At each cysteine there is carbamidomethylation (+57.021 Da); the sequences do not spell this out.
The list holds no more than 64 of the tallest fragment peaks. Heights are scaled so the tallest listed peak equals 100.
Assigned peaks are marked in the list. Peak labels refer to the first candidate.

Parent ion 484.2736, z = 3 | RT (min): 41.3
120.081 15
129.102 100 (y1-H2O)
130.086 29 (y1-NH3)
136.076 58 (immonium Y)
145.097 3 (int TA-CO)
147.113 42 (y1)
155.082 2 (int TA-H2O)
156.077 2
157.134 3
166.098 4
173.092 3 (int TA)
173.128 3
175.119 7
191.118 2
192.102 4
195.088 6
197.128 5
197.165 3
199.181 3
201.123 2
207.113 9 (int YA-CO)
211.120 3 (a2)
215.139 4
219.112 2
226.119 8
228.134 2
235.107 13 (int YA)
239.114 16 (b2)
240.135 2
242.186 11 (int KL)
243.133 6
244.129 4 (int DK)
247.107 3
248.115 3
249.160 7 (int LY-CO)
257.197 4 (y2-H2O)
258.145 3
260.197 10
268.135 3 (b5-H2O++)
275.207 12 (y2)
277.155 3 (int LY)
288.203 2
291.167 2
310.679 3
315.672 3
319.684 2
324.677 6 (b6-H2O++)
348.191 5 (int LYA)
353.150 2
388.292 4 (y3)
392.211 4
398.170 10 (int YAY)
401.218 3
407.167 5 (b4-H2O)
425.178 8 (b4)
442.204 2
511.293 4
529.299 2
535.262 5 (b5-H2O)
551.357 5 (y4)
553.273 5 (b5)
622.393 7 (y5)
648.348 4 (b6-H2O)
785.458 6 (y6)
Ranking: {"HTADKLYAYLKK": 0.99}
Molecular formula: C68H107N17O18; Share of listed intensity explained: 74%; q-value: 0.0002; Protein match: Transcriptional regulator MntR (TDE_0114, Q73RH4); Taxon: Treponema denticola; Precursor neutral mass: 1449.799 Da; Stretches of unproven order: H1-T2, A3-D4

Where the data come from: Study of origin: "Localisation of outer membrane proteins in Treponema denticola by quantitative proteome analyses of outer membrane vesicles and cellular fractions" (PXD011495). Species: Treponema denticola ATCC 35405. Sample conditions: strain: ATCC 35405. Enzymatic digestion was performed using trypsin. Source instrument: Q Exactive.